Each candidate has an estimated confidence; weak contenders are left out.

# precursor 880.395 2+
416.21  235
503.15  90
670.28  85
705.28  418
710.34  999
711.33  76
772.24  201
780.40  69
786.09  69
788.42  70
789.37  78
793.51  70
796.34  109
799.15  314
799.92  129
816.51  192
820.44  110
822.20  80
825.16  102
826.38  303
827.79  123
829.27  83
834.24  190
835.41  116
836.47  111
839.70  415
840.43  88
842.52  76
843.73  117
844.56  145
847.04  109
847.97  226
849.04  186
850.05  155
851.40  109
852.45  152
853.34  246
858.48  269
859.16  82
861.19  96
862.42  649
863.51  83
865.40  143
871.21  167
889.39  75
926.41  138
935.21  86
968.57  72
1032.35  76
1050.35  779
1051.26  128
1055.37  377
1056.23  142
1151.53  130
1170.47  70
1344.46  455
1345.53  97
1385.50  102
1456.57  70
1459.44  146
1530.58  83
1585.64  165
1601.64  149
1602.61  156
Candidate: (+229.16)-ADSSDETDTSFAER (confidence 0.99)
Theoretical neutral mass: 1758.7747 Da; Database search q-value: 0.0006; Protein match: Erythrocyte membrane protein band 4.1 like 1 (Epb41l1, E9PV14); Residues: 735-748; Neutral mass: 1758.775 Da
Assigned peaks:
710.34 y6
1050.35 b8
1344.46 y12
705.28 b5
1055.37 y9
416.21 b2
834.24 b6
871.21 p-H2O++
1585.64 b13
1459.44 y13
1056.23 y9 M+1
926.41 y8
1151.53 b9
1051.26 b8 M+1
835.41 b6 M+1
1385.50 b11
825.16 y7
1345.53 y12 M+1
503.15 b3
935.21 b7
711.33 y6 M+1
1032.35 b8-H2O
1456.57 b12
1170.47 y10

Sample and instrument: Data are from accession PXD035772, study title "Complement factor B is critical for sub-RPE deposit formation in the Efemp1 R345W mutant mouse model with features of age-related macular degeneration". Sample from Mus musculus. Enzyme used for proteolysis: trypsin. Fragmentation by CID; spectra measured on Orbitrap Fusion Lumos. MS2 resolution: low (0.5 m/z tolerance).